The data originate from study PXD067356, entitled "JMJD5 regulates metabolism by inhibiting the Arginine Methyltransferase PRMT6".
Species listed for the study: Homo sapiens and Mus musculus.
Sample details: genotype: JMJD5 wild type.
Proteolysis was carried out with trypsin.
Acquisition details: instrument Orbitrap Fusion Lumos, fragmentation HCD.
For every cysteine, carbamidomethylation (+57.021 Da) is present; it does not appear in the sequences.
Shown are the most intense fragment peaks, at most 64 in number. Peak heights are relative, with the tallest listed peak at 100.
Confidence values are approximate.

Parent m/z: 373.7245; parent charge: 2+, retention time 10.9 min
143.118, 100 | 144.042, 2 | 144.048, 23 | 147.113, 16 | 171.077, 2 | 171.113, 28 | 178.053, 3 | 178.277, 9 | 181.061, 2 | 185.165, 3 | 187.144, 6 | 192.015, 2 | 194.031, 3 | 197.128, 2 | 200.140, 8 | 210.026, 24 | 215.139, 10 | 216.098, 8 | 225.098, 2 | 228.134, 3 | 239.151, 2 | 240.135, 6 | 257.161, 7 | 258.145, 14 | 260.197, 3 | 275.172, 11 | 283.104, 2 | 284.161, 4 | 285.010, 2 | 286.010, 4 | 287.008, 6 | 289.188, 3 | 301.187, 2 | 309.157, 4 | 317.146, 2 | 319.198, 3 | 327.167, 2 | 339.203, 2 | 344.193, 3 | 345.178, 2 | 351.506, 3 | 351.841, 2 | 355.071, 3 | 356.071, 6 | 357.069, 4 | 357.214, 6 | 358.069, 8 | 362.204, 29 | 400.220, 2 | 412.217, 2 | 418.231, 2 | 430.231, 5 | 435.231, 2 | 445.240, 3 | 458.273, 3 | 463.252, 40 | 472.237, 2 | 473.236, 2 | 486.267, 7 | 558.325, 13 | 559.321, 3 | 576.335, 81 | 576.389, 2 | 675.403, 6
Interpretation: AVLTSQK
Confidence: secure
Modified residues: none; Molecular formula: C32H59N9O11; Calculated mass: 745.4334 Da; Matched intensity: 67%; Cleavages seen: 6 of 6; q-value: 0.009; Source protein: Breast cancer type 1 susceptibility protein (BRCA1, P38398); Position in protein: 1453-1459; Order taken from the database: none
Fragment ions:
143.118, 100 <a2> | 144.042, 2 <?> | 144.048, 23 <?> | 147.113, 16 <y1> | 171.077, 2 <?> | 171.113, 28 <b2> | 178.053, 3 <?> | 178.277, 9 <?> | 181.061, 2 <?> | 185.165, 3 <?> | 187.144, 6 <internal LT-CO> | 192.015, 2 <?> | 194.031, 3 <?> | 197.128, 2 <internal LT-H2O> | 200.140, 8 <?> | 210.026, 24 <?> | 215.139, 10 <internal LT> | 216.098, 8 <internal SQ> | 225.098, 2 <?> | 228.134, 3 <?> | 239.151, 2 <?> | 240.135, 6 <?> | 257.161, 7 <y2-H2O> | 258.145, 14 <y2-NH3> | 260.197, 3 <?> | 275.172, 11 <y2> | 283.104, 2 <?> | 284.161, 4 <?> | 285.010, 2 <?> | 286.010, 4 <?> | 287.008, 6 <?> | 289.188, 3 <?> | 301.187, 2 <?> | 309.157, 4 <?> | 317.146, 2 <internal TSQ> | 319.198, 3 <?> | 327.167, 2 <?> | 339.203, 2 <?> | 344.193, 3 <y3-H2O> | 345.178, 2 <y3-NH3> | 351.506, 3 <?> | 351.841, 2 <?> | 355.071, 3 <?> | 356.071, 6 <?> | 357.069, 4 <?> | 357.214, 6 <?> | 358.069, 8 <?> | 362.204, 29 <y3> | 400.220, 2 <?> | 412.217, 2 <?> | 418.231, 2 <?> | 430.231, 5 <internal LTSQ> | 435.231, 2 <?> | 445.240, 3 <y4-H2O> | 458.273, 3 <?> | 463.252, 40 <y4> | 472.237, 2 <?> | 473.236, 2 <?> | 486.267, 7 <?> | 558.325, 13 <y5-H2O> | 559.321, 3 <?> | 576.335, 81 <y5> | 576.389, 2 <?> | 675.403, 6 <y6>